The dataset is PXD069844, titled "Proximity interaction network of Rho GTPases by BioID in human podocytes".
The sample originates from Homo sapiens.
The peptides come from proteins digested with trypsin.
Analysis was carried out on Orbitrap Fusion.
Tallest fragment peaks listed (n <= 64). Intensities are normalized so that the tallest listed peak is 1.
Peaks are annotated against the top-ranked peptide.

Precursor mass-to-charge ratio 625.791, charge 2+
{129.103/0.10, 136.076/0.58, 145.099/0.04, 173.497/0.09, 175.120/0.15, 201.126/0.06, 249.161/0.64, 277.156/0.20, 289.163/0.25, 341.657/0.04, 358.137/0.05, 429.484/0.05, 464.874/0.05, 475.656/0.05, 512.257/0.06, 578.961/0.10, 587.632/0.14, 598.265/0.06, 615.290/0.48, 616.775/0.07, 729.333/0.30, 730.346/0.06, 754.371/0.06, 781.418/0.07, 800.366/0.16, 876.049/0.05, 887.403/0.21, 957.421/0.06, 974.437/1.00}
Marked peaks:
175.120 → y1
289.163 → y2
615.290 → y5
729.333 → y6
800.366 → y7
887.403 → y8
974.437 → y9
277.156 → b2
598.265 → y5-NH3
957.421 → y9-NH3
249.161 → a2
201.126 → int LS
136.076 → immonium Y
Match: YLSSANPNDNR
Confidence in the match: very strong
Also possible: none in contention
Cleavages seen: 7 of 10; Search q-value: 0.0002; Protein's organism: Homo sapiens; Order not shown by the fragments: Y1-L2, P7-D9